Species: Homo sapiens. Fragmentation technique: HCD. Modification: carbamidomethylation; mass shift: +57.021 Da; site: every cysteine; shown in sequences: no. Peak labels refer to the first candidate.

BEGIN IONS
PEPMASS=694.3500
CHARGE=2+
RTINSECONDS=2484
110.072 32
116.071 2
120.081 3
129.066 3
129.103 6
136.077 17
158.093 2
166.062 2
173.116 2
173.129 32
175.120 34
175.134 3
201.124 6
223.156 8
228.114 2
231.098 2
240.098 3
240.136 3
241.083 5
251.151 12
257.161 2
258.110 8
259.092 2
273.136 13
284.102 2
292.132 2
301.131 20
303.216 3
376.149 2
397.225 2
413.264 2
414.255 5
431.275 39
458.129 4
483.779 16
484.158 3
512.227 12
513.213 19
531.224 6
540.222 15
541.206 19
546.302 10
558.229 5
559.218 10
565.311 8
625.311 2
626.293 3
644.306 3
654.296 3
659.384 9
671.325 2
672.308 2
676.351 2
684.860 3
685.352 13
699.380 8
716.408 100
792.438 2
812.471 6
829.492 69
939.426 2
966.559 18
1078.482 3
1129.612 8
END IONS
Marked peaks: 110.072 is imm(H), 136.077 is imm(Y), 158.093 is y1-NH3, 175.120 is y1, 223.156 is HL-CO internal, 231.098 is a2, 241.083 is b2-H2O, 251.151 is HL internal, 257.161 is QK internal, 259.092 is b2, 273.136 is YH-CO internal, 301.131 is YH internal, 303.216 is y2, 413.264 is y3-H2O, 431.275 is y3, 483.779 is y8²⁺, 531.224 is a4, 541.206 is b4-H2O, 546.302 is y4, 559.218 is b4, 565.311 is y9²⁺, 644.306 is a5, 654.296 is b5-H2O, 659.384 is y5, 672.308 is b5, 685.352 is p-H2O²⁺, 699.380 is y6-NH3, 716.408 is y6, 812.471 is y7-NH3, 829.492 is y7, 939.426 is b8-H2O, 966.559 is y8, 1129.612 is y9
Rank 1: EQ(deam)YHLGLDQKR - 0.80; alternatively EQYHLGLDQKR picked at isotope +1 - 0.10
From protein: Beta-glucuronidase (GUSB, P08236)
Location: 567-577
Protein's organism: Homo sapiens
Measured neutral mass: 1386.685 Da